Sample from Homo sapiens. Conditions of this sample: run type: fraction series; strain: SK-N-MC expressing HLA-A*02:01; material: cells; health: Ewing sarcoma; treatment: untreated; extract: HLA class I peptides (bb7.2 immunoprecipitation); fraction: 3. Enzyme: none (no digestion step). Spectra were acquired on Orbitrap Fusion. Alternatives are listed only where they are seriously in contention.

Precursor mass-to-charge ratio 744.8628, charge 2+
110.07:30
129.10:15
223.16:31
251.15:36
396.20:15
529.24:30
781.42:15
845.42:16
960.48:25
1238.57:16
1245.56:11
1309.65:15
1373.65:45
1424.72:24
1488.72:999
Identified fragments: y(8) = 960.48; y(10) +YD = 1238.57; b(2) +HL = 251.15; b(4) +YD = 529.24; b(10) = 1245.56; b(11) +K = 1373.65; y(7)-H2O = 845.42; b(3)-H2O = 396.20; b(11)-CH4SO = 1309.65; a(2) = 223.16; precursor = 1488.72; immonium H = 110.07
Possible sequences: {"HLYDPKM(ox)QTDKP": "probable, 90%"}
Molecular formula: C65H101N17O21S; Mass error: +2.1 ppm; Intensity explained: 96%; Cleavages seen: 4 of 11; Observed mass: 1487.711 Da; Residues the ladder does not order: H1-L2, Y3-D4, P5-D10